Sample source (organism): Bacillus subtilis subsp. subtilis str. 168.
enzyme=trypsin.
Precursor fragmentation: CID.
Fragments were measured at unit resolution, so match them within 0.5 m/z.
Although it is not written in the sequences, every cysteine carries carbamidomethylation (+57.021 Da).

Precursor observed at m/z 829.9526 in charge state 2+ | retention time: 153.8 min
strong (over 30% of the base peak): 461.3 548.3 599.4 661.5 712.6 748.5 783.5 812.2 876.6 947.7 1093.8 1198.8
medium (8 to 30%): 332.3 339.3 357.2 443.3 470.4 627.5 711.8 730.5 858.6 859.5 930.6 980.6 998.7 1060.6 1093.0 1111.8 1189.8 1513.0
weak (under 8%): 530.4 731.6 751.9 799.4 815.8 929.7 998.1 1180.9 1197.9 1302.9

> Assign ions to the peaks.
332.3 y3, 461.3 y4, 548.3 y5, 661.5 y6, 748.5 y7, 876.6 y8, 947.7 y9, 1060.6 y10, 1189.8 y11, 1302.9 y12, 751.9 y14²⁺, 357.2 b3, 470.4 b4, 599.4 b5, 712.6 b6, 783.5 b7, 998.7 b9, 1111.8 b10, 1198.8 b11, 1513.0 b14, 443.3 y4-H2O, 530.4 y5-H2O, 730.5 y7-H2O, 858.6 y8-H2O, 859.5 y8-NH3, 929.7 y9-H2O, 930.6 y9-NH3, 339.3 b3-H2O, 980.6 b9-H2O, 1093.8 b10-H2O, 1180.9 b11-H2O

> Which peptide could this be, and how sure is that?
1. [+43.0058]-LSLIELAQSISENAK, high